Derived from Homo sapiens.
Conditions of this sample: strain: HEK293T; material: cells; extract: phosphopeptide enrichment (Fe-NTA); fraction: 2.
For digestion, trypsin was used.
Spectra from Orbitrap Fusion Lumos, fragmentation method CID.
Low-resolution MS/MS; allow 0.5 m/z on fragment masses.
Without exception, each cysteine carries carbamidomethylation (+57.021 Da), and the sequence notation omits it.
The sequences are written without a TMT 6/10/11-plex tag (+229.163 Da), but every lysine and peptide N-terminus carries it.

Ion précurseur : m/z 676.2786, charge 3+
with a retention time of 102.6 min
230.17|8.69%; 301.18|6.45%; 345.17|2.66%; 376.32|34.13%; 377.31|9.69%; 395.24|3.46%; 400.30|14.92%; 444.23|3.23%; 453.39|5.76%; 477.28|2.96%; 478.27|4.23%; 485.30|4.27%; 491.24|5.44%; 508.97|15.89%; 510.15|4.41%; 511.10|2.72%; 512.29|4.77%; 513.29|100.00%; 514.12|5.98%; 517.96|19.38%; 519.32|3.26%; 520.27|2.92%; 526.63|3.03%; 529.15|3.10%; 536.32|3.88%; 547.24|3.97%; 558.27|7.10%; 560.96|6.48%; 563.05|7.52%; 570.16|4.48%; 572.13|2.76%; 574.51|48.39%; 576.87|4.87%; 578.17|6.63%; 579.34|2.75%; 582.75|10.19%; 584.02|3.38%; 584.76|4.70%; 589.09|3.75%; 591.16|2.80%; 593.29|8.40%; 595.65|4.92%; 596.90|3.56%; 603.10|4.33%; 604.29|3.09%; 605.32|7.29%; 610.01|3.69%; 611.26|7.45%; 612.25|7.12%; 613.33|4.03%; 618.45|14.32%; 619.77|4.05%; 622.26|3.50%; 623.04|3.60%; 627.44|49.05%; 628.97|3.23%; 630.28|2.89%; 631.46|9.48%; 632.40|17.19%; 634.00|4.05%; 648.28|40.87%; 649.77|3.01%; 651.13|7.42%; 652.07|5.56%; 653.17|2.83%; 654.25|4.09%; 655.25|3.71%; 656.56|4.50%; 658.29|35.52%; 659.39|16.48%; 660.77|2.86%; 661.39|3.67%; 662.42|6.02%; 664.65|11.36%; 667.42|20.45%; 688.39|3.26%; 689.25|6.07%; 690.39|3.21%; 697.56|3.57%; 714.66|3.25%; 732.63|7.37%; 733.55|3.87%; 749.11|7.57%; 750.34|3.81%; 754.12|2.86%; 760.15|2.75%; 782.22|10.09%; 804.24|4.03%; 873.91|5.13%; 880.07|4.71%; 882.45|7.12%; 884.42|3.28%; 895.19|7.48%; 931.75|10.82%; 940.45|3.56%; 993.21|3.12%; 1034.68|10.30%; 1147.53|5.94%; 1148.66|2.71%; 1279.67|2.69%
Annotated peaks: 563.05 (y4); 634.00 (y5 +A); 749.11 (y6 +D); 880.07 (y7 +M); 993.21 (y8 +L); 558.27 (b3 +TNL); 689.25 (b4 +M); 804.24 (b5 +D); 1034.68 (b7 +TE); 517.96 (b7^2); 1147.53 (b8 +L); 574.51 (b8^2); 931.75 (b14^2); 651.13 (y6-H3PO4); 782.22 (y7-H3PO4); 508.97 (b7-H2O^2); 690.39 (b4 M+1); 1148.66 (b8 M+1)
Proposed sequence: TNLMDTELMDADS[Phospho]DF, probability 0.90
Modifications: phosphorylation on S13
Calculated mass: 2025.8151 Da
Intensity explained: 21%
Bonds covered: 9 of 14
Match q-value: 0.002
Observed mass: 2025.814 Da
Order not fixed by the main ion series: T1-L3, T6-E7, D12-D14